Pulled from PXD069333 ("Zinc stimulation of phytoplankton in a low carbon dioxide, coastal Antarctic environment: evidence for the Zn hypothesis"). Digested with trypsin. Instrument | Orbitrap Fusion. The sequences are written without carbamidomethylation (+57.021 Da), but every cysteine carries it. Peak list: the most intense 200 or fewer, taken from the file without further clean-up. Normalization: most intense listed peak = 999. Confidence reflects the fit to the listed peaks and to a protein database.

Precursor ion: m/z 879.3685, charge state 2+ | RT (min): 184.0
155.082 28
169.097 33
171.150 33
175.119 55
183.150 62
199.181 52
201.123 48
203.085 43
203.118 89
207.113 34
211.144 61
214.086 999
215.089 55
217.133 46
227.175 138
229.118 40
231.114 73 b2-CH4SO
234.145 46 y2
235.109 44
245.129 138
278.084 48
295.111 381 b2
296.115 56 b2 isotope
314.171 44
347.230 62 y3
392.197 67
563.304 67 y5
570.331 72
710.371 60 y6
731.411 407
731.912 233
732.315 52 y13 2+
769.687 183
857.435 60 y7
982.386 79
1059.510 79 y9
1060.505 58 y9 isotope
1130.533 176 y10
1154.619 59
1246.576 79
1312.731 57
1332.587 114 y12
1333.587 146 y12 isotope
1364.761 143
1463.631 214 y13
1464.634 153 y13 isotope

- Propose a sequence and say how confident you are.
  FM(+15.99)MSDASDFFTDLSK
Conf.: 90%

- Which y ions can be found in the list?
  y2, y3, y5, y6, y7, y9, y10, y12 and y13.

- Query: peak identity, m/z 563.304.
  The m/z 563.304 peak is y5, meaning the last 5 residues (TDLSK), charge 1+.